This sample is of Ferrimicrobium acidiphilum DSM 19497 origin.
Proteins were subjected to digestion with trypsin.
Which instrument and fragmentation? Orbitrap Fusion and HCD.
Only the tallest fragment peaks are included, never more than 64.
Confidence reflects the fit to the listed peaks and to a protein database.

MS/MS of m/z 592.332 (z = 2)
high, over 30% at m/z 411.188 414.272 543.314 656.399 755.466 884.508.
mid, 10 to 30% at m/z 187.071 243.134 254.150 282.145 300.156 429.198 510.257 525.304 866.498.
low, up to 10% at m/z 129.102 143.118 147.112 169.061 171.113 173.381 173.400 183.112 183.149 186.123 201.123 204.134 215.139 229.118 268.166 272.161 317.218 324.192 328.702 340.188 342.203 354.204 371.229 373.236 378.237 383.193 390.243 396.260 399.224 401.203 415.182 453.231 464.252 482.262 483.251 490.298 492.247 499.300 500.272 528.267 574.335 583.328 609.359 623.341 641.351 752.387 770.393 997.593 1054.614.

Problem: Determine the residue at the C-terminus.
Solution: The residue is lysine (K).

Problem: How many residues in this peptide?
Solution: It has 11 residues.

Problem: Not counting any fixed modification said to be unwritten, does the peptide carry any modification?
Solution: None to report.

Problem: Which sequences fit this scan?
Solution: EGLEVIEPLGK (confident)

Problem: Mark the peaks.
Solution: 656.399 -> y6, 755.466 -> y7, 414.272 -> y4, 884.508 -> y8, 411.188 -> b4-H2O, 543.314 -> y5, 510.257 -> b5-H2O, 243.134 -> internal-LE, 187.071 -> b2, 525.304 -> y5-H2O, 282.145 -> b3-H2O, 300.156 -> b3, 429.198 -> b4, 866.498 -> y8-H2O, 204.134 -> y2, 528.267 -> b5, 342.203 -> internal-LEV, 623.341 -> b6-H2O, 500.272 -> a5, 169.061 -> b2-H2O, 997.593 -> y9, 396.260 -> y4-H2O, 201.123 -> internal-EV-CO, 1054.614 -> y10, 272.161 -> y5^2, 317.218 -> y3, 215.139 -> internal-LE-CO, 499.300 -> y9^2, 399.224 -> internal-GLEV, 401.203 -> a4, 641.351 -> b6, 229.118 -> internal-EV, 583.328 -> precursor-H2O^2, 171.113 -> internal-GL, 770.393 -> b7, 324.192 -> internal-LEV-H2O, 143.118 -> internal-GL-CO, 328.702 -> y6^2, 752.387 -> b7-H2O, 268.166 -> internal-PLG, 340.188 -> internal-IEP, 147.112 -> y1, 378.237 -> y7^2, 490.298 -> y9-H2O^2, 186.123 -> y2-H2O, 129.102 -> y1-H2O

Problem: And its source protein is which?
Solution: Protein GrpE (grpE, A0A0D8FVC0), residues 194 to 204.

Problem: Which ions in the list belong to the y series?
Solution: y1, y2, y3, y4, y5, y6, y7, y8, y9 and y10.

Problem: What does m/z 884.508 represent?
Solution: Identity of m/z 884.508: y8 - the last 8 residues (EVIEPLGK), charge 1+.

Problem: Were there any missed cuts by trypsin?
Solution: No missed sites.